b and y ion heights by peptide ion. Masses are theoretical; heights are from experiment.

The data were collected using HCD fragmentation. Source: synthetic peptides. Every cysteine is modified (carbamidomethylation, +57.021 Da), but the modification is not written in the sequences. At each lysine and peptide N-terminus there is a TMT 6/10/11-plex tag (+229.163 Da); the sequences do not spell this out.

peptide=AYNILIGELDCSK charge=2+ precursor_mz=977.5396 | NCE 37
301.207 ... 519 b1 | 376.276 ... 280 y1 | 463.308 ... 200 y2
464.271 ... 360 b2 | 578.314 ... 999 b3 | 623.338 ... 649 y3
691.398 ... 749 b4 | 738.365 ... 200 y4 | 804.482 ... 739 b5
851.449 ... 190 y5 | 917.566 ... 270 b6 | 974.587 ... 90 b7
980.492 ... 80 y6 | 1037.513 ... 619 y7 | 1103.630 ... 110 b8
1150.598 ... 300 y8 | 1216.714 ... 30 b9 | 1263.682 ... 240 y9
1331.741 ... 90 b10 | 1376.766 ... 60 y10 | 1490.809 ... 50 y11
1653.872 ... 30 y12

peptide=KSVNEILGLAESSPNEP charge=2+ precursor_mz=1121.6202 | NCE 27
359.156 ... 20 y3 | 456.209 ... 529 y4 | 543.241 ... 80 y5
587.428 ... 40 b1 | 630.273 ... 30 y6 | 650.405 ... 30 b8++
706.948 ... 90 b9++ | 742.466 ... 90 b10++ | 759.316 ... 20 y7
773.529 ... 20 b3 | 806.987 ... 220 b11++ | 830.353 ... 50 y8
850.503 ... 130 b12++ | 894.019 ... 320 b13++ | 999.567 ... 140 b15++
1000.458 ... 50 y10 | 1016.614 ... 50 b5 | 1064.089 ... 999 b16++
1129.698 ... 100 b6 | 1242.782 ... 120 b7 | 1299.804 ... 40 b8
1412.888 ... 120 b9 | 1483.925 ... 60 b10 | 1612.967 ... 70 b11
1700.000 ... 40 b12 | 1787.031 ... 50 b13

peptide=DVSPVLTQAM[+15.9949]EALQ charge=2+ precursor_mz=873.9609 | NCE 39
147.076 ... 360 y1 | 260.160 ... 160 y2 | 345.197 ... 280 b1
444.266 ... 240 b2 | 531.298 ... 589 b3 | 628.350 ... 50 b4
727.419 ... 999 b5 | 840.503 ... 609 b6 | 941.551 ... 210 b7
1069.609 ... 120 b8 | 1140.646 ... 140 b9

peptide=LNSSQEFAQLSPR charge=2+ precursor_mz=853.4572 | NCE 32
175.119 ... 240 y1 | 272.172 ... 460 y2 | 343.254 ... 999 b1
359.204 ... 340 y3 | 457.297 ... 529 b2 | 472.288 ... 170 y4
544.329 ... 270 b3 | 600.346 ... 170 y5 | 631.361 ... 240 b4
671.383 ... 190 y6 | 759.420 ... 310 b5 | 818.452 ... 500 y7
888.462 ... 829 b6 | 947.495 ... 160 y8 | 1035.531 ... 330 b7
1075.553 ... 150 y9 | 1106.568 ... 370 b8 | 1162.585 ... 230 y10
1234.627 ... 360 b9 | 1249.617 ... 270 y11 | 1347.711 ... 200 b10
1363.660 ... 659 y12 | 1434.743 ... 150 b11

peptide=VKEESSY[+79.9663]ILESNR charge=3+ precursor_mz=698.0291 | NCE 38
175.119 ... 999 y1 | 289.162 ... 150 y2 | 329.239 ... 330 b1
343.752 ... 120 b2++ | 376.194 ... 839 y3 | 408.273 ... 360 b3++
472.794 ... 629 b4++ | 505.237 ... 180 y4 | 516.310 ... 210 b5++
559.827 ... 390 b6++ | 618.321 ... 290 y5 | 681.341 ... 659 b7++
731.405 ... 150 y6 | 737.883 ... 480 b8++ | 794.425 ... 220 b9++
858.947 ... 130 b10++ | 882.424 ... 80 y12++ | 959.484 ... 330 b12++
974.434 ... 70 y7 | 1061.466 ... 90 y8 | 1118.646 ... 80 b6
1148.498 ... 120 y9

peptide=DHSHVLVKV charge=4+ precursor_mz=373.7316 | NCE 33
118.086 ... 150 y1 | 241.632 ... 20 b2++ | 285.148 ... 20 b3++
345.197 ... 60 b1 | 353.677 ... 999 b4++ | 403.211 ... 659 b5++
458.947 ... 50 b8+++ | 459.753 ... 150 b6++ | 475.344 ... 480 y2
482.256 ... 140 b2 | 509.288 ... 20 b7++ | 569.288 ... 240 b3
574.413 ... 70 y3 | 706.347 ... 120 b4

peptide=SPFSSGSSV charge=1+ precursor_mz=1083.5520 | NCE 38
205.118 ... 50 y2 | 292.150 ... 20 y3 | 317.202 ... 999 b1
414.255 ... 50 b2 | 436.204 ... 20 y5 | 523.236 ... 30 y6
561.323 ... 250 b3 | 648.355 ... 210 b4 | 735.387 ... 90 b5
767.357 ... 70 y8 | 792.409 ... 80 b6 | 879.441 ... 60 b7
966.473 ... 30 b8

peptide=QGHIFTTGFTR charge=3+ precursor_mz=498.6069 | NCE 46
120.081 ... 529 Imm-F | 175.119 ... 250 y1 | 276.167 ... 50 y2
276.658 ... 200 b3++ | 333.200 ... 10 b4++ | 358.229 ... 529 b1
415.250 ... 999 b2 | 423.235 ... 30 y3 | 480.257 ... 110 y4
552.309 ... 609 b3 | 581.304 ... 130 y5 | 682.352 ... 150 y6
829.420 ... 140 y7 | 942.504 ... 20 y8

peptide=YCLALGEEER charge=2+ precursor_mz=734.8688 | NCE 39
175.119 ... 999 y1 | 304.162 ... 629 y2 | 393.234 ... 270 b1
433.204 ... 170 y3 | 553.264 ... 320 b2 | 619.268 ... 120 y5
666.348 ... 370 b3 | 732.352 ... 100 y6 | 737.385 ... 599 b4
803.389 ... 150 y7 | 850.469 ... 280 b5 | 907.491 ... 310 b6
916.473 ... 120 y8 | 1036.533 ... 250 b7 | 1076.504 ... 300 y9
1165.576 ... 130 b8 | 1294.619 ... 140 b9

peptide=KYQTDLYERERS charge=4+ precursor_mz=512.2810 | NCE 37
106.050 ... 10 y1 | 262.151 ... 60 y2 | 274.151 ... 100 y4++
294.218 ... 70 b1++ | 375.749 ... 80 b2++ | 391.194 ... 40 y3
420.204 ... 20 y6++ | 439.779 ... 130 b3++ | 476.746 ... 579 y7++
490.302 ... 60 b4++ | 534.259 ... 20 y8++ | 547.816 ... 999 b5++
552.643 ... 20 b9+++ | 584.783 ... 20 y9++ | 595.658 ... 40 b10+++
604.358 ... 150 b6++ | 648.813 ... 20 y10++ | 685.890 ... 20 b7++
730.344 ... 30 y11++ | 750.411 ... 10 b8++

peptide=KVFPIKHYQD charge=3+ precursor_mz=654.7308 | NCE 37
134.045 ... 40 y1 | 262.103 ... 70 y2 | 294.218 ... 500 b1++
343.752 ... 629 b2++ | 417.286 ... 999 b3++ | 425.167 ... 50 y3
460.245 ... 20 y5++ | 465.812 ... 100 b4++ | 522.354 ... 160 b5++
562.226 ... 220 y4 | 565.314 ... 60 y7++ | 587.428 ... 310 b1
638.848 ... 30 y8++ | 686.497 ... 180 b2 | 700.983 ... 290 b6++
769.513 ... 120 b7++ | 833.565 ... 230 b3 | 919.484 ... 140 y5
1032.568 ... 50 y6 | 1043.702 ... 80 b5 | 1129.620 ... 210 y7
1276.689 ... 60 y8

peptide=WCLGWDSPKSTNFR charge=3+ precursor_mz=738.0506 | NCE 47
175.119 ... 999 y1 | 322.187 ... 280 y2 | 416.250 ... 819 b1
436.230 ... 170 y3 | 537.278 ... 120 y4 | 539.814 ... 70 y7++
576.280 ... 799 b2 | 583.330 ... 120 y8++ | 624.310 ... 160 y5
689.364 ... 210 b3 | 746.386 ... 350 b4 | 762.394 ... 20 y11++
932.465 ... 30 b5 | 1047.492 ... 140 b6 | 1078.621 ... 50 y7
1134.524 ... 30 b7 | 1165.653 ... 90 y8

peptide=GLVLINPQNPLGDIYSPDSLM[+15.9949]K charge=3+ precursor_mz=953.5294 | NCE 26
376.276 ... 158 y1 | 468.257 ... 315 y6++ | 499.344 ... 105 b3
511.773 ... 158 y7++ | 523.311 ... 105 y2 | 593.305 ... 105 y8++
612.428 ... 158 b4 | 725.512 ... 579 b5 | 839.555 ... 999 b6
840.939 ... 263 y13++ | 935.507 ... 683 y6 | 1010.517 ... 105 y16++
1022.539 ... 473 y7 | 1064.667 ... 210 b8 | 1178.709 ... 473 b9
1185.602 ... 473 y8 | 1470.735 ... 53 y11